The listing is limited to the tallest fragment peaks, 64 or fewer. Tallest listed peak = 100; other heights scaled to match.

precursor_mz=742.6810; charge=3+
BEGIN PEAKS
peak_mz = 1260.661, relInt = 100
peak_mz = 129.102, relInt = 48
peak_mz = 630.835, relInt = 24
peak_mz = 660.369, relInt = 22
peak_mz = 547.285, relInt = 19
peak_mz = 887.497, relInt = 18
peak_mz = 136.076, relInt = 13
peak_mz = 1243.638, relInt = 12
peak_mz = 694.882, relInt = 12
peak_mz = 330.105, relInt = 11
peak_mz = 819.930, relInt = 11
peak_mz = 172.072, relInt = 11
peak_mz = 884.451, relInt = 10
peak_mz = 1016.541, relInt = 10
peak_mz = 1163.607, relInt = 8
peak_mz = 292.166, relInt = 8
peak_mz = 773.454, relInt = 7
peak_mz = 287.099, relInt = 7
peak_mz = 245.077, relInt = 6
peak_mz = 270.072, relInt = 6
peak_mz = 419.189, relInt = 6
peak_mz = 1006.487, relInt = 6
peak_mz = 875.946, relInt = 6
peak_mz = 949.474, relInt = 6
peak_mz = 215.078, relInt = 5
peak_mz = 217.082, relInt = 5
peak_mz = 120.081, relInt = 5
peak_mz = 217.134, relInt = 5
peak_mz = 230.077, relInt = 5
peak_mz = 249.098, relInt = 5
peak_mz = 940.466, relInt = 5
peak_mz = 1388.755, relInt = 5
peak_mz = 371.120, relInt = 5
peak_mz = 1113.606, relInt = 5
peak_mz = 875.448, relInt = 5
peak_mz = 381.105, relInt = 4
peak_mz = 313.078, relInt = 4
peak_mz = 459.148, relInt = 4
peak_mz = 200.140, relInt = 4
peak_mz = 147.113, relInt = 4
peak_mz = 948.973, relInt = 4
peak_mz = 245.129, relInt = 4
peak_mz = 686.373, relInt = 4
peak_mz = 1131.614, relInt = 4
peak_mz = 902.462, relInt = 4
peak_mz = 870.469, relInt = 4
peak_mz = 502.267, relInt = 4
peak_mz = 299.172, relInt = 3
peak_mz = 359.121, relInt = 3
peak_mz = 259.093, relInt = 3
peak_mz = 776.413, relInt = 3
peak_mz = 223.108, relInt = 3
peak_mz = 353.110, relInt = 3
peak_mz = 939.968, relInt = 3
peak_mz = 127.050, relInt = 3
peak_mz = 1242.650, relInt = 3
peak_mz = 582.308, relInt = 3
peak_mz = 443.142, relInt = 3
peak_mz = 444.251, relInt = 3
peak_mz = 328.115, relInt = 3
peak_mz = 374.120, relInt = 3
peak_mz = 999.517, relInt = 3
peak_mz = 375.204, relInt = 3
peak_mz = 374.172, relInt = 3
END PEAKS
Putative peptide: (ac)-GN(deam)DEESYKPFENLLKRDE 0.98
PTMs: acetylation on the N-terminus and deamidation on N2; Elemental formula: C96H144N24O37; Mass error: +3.9 ppm; Explained intensity: 70%; Measured neutral mass: 2225.021 Da; Stretches of unproven order: G1-N2, R16-E18
Assignments: {"Imm-F": 120.081, "Imm-Y": 136.076, "internal-ES": 217.082, "internal-PF-CO": 217.134, "y2-H2O": 245.077, "internal-PF": 245.129, "internal-EE": 259.093, "internal-YK": 292.166, "internal-DEE": 374.120, "internal-PFE": 374.172, "y3": 419.189, "y7 2+": 444.251, "internal-KPFE": 502.267, "y4": 547.285, "y9 2+": 582.308, "y10 2+": 630.835, "y5": 660.369, "y11-NH3 2+": 686.373, "y11 2+": 694.882, "y6": 773.454, "y12 2+": 776.413, "y13 2+": 819.930, "y7-NH3": 870.469, "y14-H2O 2+": 875.448, "y14-NH3 2+": 875.946, "y14 2+": 884.451, "y7": 887.497, "y15-H2O 2+": 939.968, "y15-NH3 2+": 940.466, "y15 2+": 948.973, "y15 2+ isotope": 949.474, "y8-NH3": 999.517, "y16 2+": 1006.487, "y8": 1016.541, "y9": 1163.607, "y10-H2O": 1242.650, "y10-NH3": 1243.638, "y10": 1260.661, "y11": 1388.755}

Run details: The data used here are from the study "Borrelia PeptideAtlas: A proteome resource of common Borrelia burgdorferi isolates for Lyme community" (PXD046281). The sample originates from Borreliella burgdorferi. Sample conditions: run type: fraction series; strain: B31-5A4; extract: total proteome, high pH reversed-phase fractionation; fraction: fraction 11.